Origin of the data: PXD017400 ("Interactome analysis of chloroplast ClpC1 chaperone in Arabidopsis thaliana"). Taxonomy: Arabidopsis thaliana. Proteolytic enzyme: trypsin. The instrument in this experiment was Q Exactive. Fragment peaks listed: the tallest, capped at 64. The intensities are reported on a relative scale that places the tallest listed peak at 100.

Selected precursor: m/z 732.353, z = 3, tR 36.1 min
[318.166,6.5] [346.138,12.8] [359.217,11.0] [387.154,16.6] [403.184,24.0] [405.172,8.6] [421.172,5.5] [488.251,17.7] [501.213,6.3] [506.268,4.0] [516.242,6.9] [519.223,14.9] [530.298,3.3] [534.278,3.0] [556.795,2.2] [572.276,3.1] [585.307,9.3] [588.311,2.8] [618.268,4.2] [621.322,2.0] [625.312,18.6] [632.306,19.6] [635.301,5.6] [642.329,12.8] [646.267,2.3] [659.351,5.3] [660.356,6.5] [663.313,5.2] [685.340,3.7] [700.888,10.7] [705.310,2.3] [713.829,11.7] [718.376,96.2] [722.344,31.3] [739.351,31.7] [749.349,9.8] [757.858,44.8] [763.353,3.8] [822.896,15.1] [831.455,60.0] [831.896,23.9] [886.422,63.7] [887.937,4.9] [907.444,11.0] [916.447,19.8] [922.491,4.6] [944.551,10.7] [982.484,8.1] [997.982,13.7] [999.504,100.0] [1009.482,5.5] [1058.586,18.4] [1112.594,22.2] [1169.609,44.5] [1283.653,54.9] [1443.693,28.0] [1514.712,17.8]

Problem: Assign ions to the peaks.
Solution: 346.138 b3-H2O; 421.172 b4; 488.251 y4; 516.242 b5-H2O; 556.795 y9++; 585.307 y10++; 625.312 y5; 642.329 y11++; 663.313 b6-H2O; 713.829 y12-NH3++; 722.344 y12++; 739.351 y6; 749.349 y13-NH3++; 757.858 y13++; 822.896 y14-NH3++; 886.422 y7; 887.937 y15++; 907.444 y16-H2O++; 916.447 y16++; 982.484 y8-NH3; 997.982 y17++; 999.504 y8; 1112.594 y9; 1169.609 y10; 1283.653 y11; 1443.693 y12; 1514.712 y13

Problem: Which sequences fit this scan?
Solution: EAYGLFAC[+57.0215]NGILFNHESPR (confident, 99%)

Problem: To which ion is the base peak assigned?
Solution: Identity of m/z 999.504: y8 - the last 8 residues (LFNHESPR), charge 1+.